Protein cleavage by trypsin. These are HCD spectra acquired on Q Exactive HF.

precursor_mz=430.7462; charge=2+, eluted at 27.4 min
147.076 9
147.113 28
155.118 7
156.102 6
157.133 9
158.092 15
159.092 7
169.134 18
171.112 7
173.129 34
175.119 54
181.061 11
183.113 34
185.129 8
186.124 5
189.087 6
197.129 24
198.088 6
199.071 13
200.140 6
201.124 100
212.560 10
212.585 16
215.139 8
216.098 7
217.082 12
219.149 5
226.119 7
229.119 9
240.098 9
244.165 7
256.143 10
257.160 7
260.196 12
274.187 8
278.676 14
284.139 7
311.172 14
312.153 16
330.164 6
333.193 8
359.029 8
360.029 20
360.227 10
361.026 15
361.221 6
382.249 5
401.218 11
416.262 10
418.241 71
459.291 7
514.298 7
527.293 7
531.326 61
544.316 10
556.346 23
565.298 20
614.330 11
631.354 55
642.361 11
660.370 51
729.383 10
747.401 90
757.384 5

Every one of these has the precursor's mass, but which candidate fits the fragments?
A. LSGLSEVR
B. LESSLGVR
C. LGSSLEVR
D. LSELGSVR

D, namely LSELGSVR. Per candidate, the matched b and y ions number 5 for A, 5 for B, 4 for C and 9 for D.

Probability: 0.99
Labelled peaks: 201.124 [b2] | 747.401 [y7] | 418.241 [y4] | 531.326 [y5] | 175.119 [y1] | 660.370 [y6] | 183.113 [b2-H2O] | 173.129 [a2] | 312.153 [b3-H2O] | 158.092 [y1-NH3] | 199.071 [internal SE-H2O] | 217.082 [internal SE] | 642.361 [y6-H2O] | 401.218 [y4-NH3] | 729.383 [y7-H2O] | 274.187 [y2] | 257.160 [y2-NH3] | 514.298 [y5-NH3] | 171.112 [internal LG] | 361.221 [y3] | 330.164 [b3] | 189.087 [internal SE-CO]